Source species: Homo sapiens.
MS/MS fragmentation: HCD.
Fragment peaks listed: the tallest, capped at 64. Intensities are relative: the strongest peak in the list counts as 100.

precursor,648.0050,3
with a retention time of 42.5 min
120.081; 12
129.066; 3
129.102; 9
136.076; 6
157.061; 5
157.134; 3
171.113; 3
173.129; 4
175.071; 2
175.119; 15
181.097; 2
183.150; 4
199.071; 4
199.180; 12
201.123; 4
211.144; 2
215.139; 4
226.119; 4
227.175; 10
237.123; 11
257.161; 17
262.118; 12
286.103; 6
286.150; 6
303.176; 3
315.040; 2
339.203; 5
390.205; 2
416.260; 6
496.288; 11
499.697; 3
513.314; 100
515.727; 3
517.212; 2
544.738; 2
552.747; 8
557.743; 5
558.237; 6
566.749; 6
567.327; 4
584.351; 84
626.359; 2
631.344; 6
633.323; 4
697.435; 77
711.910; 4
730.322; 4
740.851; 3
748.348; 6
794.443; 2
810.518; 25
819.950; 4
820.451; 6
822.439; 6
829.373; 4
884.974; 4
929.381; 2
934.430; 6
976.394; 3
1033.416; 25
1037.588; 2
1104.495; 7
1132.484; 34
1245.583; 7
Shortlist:
- SSESEDRNAGVILAPLQR, 99%
Mods: none
Precursor error: +0.8 ppm
Source protein: Nicotinamide/nicotinic acid mononucleotide adenylyltransferase 1 (NMNAT1, Q9HAN9)
Protein positions: 255-272
Taxon: Homo sapiens
Observed mass: 1940.993 Da
Residues whose order the peaks leave open: S4-E5, D6-A9
Fragment ions:
| m/z | ion |
|---|---|
| 129.066 | internal AG |
| 157.061 | b2-H2O |
| 175.071 | b2 |
| 175.119 | y1 |
| 183.150 | internal PL-CO |
| 199.180 | internal IL-CO |
| 211.144 | internal PL |
| 227.175 | internal IL |
| 257.161 | y4++ |
| 286.103 | b3-H2O |
| 286.150 | y2-NH3 |
| 303.176 | y2 |
| 339.203 | internal PLQ |
| 416.260 | y3 |
| 496.288 | y4-NH3 |
| 513.314 | y4 |
| 517.212 | b10++ |
| 557.743 | b11-H2O++ |
| 558.237 | b11-NH3++ |
| 566.749 | b11++ |
| 567.327 | y5-NH3 |
| 584.351 | y5 |
| 697.435 | y6 |
| 711.910 | y13++ |
| 810.518 | y7 |
| 819.950 | y15++ |
| 820.451 | y15++ 13C |
| 976.394 | b9 |
| 1033.416 | b10 |
| 1104.495 | a11 |
| 1132.484 | b11 |